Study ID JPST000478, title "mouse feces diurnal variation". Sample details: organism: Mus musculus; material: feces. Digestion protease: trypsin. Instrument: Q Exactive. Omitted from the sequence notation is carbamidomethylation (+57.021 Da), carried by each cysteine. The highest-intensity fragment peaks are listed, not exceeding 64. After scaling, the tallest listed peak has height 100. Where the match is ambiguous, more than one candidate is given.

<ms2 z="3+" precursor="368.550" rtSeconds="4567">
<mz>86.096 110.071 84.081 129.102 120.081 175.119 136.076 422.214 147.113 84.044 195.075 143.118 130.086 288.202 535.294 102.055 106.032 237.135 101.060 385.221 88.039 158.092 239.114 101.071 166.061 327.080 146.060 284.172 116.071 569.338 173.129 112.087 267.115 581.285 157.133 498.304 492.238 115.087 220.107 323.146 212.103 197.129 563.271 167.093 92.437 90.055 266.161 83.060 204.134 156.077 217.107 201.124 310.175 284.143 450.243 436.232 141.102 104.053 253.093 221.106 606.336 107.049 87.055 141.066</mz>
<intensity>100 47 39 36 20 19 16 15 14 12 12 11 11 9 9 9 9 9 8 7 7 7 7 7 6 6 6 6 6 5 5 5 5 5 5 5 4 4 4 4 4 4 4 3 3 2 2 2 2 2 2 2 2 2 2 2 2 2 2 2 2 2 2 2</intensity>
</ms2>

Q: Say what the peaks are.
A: imm K-NH3 at 84.081, imm L/I at 86.096, imm H at 110.071, y1-H2O+ at 129.102, y1-NH3+ at 130.086, y1+ at 147.113, internal TH-H2O at 221.106, b2+ at 237.135, internal TH at 239.114, a3+ at 266.161, y2+ at 284.172, internal HGGA at 323.146, y3+ at 385.221, b5+ at 422.214, y4+ at 498.304, b6+ at 535.294, y5+ at 569.338, b7+ at 606.336

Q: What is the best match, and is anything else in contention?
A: VHGGALALTHK [99%]

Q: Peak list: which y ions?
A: y1, y2, y3, y4 and y5.